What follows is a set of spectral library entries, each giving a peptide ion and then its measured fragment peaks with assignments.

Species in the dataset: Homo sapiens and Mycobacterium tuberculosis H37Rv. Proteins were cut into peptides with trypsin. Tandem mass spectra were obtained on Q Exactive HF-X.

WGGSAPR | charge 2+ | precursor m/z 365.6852
100.766 60
101.072 84
102.056 94
103.741 53
110.072 288
113.759 64
120.081 266
120.610 49
126.560 52
129.102 309
130.066 211
130.087 168
132.081 175
136.076 264
136.955 54
138.055 59
143.118 67
147.113 171
157.134 152
158.093 92 y1-NH3
159.092 716 immonium W
165.976 57
166.087 110
170.060 911
173.128 61
175.119 375 y1
183.113 149
192.883 61
197.129 61
199.087 134
201.473 60
213.530 50
224.721 50
227.082 161
239.972 194
240.135 58
244.166 91
255.146 394 y2-NH3
257.983 79
267.884 84
270.169 83
272.173 200 y2
285.143 59
288.203 90
302.119 54
304.162 182
310.303 52
315.692 61
333.214 72
343.208 58 y3
357.172 281 prec-NH3^2+
367.713 99
369.177 68
371.137 89
417.244 84
430.241 205 y4
456.293 145
485.311 95
487.263 459 y5
528.280 97
539.332 91
544.285 999 y6
601.323 154
629.168 69
P(correct): 99%